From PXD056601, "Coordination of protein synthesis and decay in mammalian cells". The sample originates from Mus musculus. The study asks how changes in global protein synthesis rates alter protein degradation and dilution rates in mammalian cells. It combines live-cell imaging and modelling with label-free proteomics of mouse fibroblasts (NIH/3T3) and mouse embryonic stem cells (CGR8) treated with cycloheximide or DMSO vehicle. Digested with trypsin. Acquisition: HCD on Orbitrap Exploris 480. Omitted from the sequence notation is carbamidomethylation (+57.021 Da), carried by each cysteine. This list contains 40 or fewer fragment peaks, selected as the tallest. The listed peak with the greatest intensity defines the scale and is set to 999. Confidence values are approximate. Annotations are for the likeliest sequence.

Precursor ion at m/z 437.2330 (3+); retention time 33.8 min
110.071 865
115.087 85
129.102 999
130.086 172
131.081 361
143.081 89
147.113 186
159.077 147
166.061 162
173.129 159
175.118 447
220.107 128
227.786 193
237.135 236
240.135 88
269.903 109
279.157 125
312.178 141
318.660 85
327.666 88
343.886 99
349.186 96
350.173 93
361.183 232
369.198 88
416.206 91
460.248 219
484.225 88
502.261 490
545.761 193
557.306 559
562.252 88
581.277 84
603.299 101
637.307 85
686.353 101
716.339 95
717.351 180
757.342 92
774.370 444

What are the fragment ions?
ion	m/z
y1	175.118
y3	361.183
y4	460.248
y5	557.306
y5^2+	279.157
y6	686.353
b2	237.135
b10-17^2+	502.261
immonium H	110.071

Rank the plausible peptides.
VHTASKEPVADR
Estimated probability: 0.99

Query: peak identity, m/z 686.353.
m/z 686.353 is labelled y6, which refers to the last 6 residues (EPVADR), charge 1+.

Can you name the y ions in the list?
y1, y3, y4, y5 and y6.

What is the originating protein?
Centrosomal protein of 68 kDa (Cep68, Q8C0D9), residues 67 to 78.